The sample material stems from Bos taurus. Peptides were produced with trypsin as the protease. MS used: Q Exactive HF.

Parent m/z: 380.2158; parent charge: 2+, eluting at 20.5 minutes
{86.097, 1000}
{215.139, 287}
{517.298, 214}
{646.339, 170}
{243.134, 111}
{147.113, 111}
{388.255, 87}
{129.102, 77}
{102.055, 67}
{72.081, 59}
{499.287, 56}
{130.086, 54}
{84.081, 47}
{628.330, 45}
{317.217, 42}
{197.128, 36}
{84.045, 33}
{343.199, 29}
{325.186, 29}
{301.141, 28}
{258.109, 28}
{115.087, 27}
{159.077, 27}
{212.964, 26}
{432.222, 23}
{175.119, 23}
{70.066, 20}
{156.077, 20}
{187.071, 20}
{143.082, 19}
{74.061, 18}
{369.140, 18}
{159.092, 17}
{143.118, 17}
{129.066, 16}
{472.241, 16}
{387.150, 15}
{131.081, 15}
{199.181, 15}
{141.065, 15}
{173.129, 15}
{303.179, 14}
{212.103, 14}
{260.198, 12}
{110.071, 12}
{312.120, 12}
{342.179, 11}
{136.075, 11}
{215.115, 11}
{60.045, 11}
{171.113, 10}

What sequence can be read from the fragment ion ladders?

The neutral mass of the precursor (m/z 380.2158, 2+) is 758.417 Da.

With water plus a proton (19.018) as the starting point, the y ladder from the C-terminus reads:
y1 147.113: +128.095 = K
y2 260.198: +113.085 = L/I
y3 317.217: +57.019 = G
y4 388.255: +71.038 = A
y5 517.298: +129.043 = E
y6 646.339: +129.041 = E
The whole peptide (MH+) lies 113.09 above the last y ion, matching L/I

Assigned peptide LEEAGIK, theoretical mass 758.417 Da. Telling L from I takes more than these masses.

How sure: 0.99
Peak identities: 147.113 = y1; 260.198 = y2; 317.217 = y3; 388.255 = y4; 517.298 = y5; 646.339 = y6; 243.134 = b2; 129.102 = y1-18; 130.086 = y1-17; 499.287 = y5-18; 628.330 = y6-18; 215.139 = a2; 129.066 = int(AG); 143.118 = int(GI-28); 171.113 = int(GI); 258.109 = int(EAG); 387.150 = int(EEAG); 84.045 = immonium E-18; 84.081 = immonium K-17; 86.097 = immonium L/I; 102.055 = immonium E